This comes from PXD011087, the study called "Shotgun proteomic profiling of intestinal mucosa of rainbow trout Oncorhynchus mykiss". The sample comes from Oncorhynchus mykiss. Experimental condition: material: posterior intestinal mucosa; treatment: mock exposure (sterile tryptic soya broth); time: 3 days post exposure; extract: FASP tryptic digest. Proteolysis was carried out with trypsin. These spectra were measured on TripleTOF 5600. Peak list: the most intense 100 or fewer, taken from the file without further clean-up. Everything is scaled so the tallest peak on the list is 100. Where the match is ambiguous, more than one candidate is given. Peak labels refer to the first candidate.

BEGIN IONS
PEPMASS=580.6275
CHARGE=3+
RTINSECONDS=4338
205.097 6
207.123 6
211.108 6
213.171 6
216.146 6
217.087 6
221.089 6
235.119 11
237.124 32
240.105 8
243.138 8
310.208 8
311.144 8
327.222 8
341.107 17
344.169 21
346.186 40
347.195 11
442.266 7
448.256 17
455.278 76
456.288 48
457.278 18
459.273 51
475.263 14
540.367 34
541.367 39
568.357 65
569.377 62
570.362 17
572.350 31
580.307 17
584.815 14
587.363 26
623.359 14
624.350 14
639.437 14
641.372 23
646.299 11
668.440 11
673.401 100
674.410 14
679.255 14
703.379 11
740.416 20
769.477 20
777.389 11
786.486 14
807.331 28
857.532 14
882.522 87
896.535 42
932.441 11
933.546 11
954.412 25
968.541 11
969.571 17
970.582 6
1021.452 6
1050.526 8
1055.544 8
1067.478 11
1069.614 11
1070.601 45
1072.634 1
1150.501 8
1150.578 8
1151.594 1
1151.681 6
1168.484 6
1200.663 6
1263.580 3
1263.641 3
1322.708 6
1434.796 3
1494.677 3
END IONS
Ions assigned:
ion	m/z
b2	205.10
y3	346.19
y4	459.27
y5	572.35
y6	673.40
y6 isotope	674.41
b6	679.26
y7	786.49
b7	807.33
y8	933.55
b9	1067.48
b10-H2O	1150.50
b11-H2O	1263.58
Putative peptide: FGTDEEQFITILGNR (0.99)
PTMs: none; Elemental formula: C77H118N20O26; Precursor mass error: +4.6 ppm; Intensity explained: 23%; Backbone bonds with an ion: 8 of 14; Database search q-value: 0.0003; Neutral mass: 1738.861 Da